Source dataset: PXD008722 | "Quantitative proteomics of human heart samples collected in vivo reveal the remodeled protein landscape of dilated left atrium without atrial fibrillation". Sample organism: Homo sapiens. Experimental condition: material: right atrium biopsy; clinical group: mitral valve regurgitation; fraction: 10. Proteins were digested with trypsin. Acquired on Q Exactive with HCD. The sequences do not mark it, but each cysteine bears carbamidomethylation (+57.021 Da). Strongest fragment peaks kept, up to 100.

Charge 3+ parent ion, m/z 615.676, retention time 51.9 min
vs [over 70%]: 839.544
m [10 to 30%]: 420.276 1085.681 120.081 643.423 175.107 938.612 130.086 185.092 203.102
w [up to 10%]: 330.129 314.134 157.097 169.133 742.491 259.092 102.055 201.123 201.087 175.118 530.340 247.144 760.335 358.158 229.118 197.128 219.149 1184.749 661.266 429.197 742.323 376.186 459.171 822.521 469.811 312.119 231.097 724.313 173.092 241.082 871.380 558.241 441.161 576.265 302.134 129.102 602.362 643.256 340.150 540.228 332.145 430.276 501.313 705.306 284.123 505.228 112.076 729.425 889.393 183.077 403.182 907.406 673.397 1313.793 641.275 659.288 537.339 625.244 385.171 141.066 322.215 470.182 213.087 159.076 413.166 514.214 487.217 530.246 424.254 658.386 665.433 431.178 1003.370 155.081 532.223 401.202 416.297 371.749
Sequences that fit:
1. TTEAEEVFVPVLNIKR (0.99)
Mods: none
Chemical formula: C83H137N21O26
Calculated monoisotopic mass: 1844.0044 Da
Cleavages seen: 13 of 15
Organism: Homo sapiens
Precursor neutral mass: 1844.006 Da
Residues whose order the peaks leave open: I14-K15
Identified fragments: 102.055 Imm-E, 120.081 Imm-F, 169.133 int VP-CO, 173.092 int EA-CO, 175.107 a2, 175.118 y1, 183.077 int EA-H2O, 185.092 b2-H2O, 197.128 int VP, 201.087 int EA, 201.123 int EV-CO, 203.102 b2, 213.087 int TE-H2O, 219.149 int VF-CO, 229.118 int EV, 231.097 int TE, 241.082 int EE-H2O, 247.144 int VF, 259.092 int EE, 284.123 int TEA-H2O, 302.134 int TEA, 312.119 int EAE-H2O, 314.134 b3-H2O, 322.215 y5(2+), 330.129 int EAE, 332.145 b3, 340.150 int EEV-H2O, 358.158 int EEV, 371.749 y6(2+), 376.186 int EVF, 385.171 b4-H2O, 403.182 b4, 416.297 y3, 420.276 y7(2+), 424.254 int PVLN, 429.197 int AEEV, 431.178 int TEAE, 459.171 int EAEE, 469.811 y8(2+), 505.228 int EEVF, 514.214 b5-H2O, 530.340 y4, 532.223 b5, 537.339 int PVLNI, 643.256 b6-H2O, 643.423 y5, 661.266 b6, 665.433 int PVLNIK, 742.323 b7-H2O, 742.491 y6, 760.335 b7, 822.521 y7-NH3, 839.544 y7, 889.393 b8-H2O, 907.406 b8, 938.612 y8, 1085.681 y9, 1184.749 y10, 1313.793 y11